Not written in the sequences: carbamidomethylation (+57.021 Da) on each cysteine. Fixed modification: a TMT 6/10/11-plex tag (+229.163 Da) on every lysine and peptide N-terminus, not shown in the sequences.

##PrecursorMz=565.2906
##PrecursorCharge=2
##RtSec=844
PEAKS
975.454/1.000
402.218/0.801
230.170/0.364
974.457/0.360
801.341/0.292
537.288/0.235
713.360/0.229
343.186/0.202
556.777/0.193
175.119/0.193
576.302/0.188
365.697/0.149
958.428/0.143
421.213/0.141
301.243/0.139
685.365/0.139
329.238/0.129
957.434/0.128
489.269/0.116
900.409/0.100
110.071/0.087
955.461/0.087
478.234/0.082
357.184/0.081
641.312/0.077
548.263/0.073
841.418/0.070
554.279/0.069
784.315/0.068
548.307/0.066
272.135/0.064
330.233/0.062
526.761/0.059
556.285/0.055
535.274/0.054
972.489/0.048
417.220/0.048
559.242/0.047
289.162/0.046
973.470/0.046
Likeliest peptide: VCSHQNR
Certainty: 99%
Chemical formula: C42[13C]4H77N16[15N]O14S
Monoisotopic mass: 1128.5661 Da
Mass error: +0.5 ppm
Explained intensity: 46%
Backbone bonds with an ion: 6 of 6
Ions assigned:
mz,ion
110.07,H immonium
175.12,y1
230.17,whole tag
272.14,y2-NH3
289.16,y2
301.24,a1
329.24,b1
357.18,b4^2
417.22,y3
421.21,b5^2
478.23,b6^2
489.27,b2
548.31,a3
554.28,y4
556.29,parent-H2O^2
556.78,parent-NH3^2
576.30,b3
641.31,y5
685.37,a4
713.36,b4
784.32,y6-NH3
801.34,y6
841.42,b5
955.46,b6

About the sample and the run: The origin of the sample is Rattus norvegicus. Digestion protease: trypsin. Note that the data were acquired on Q Exactive with HCD fragmentation.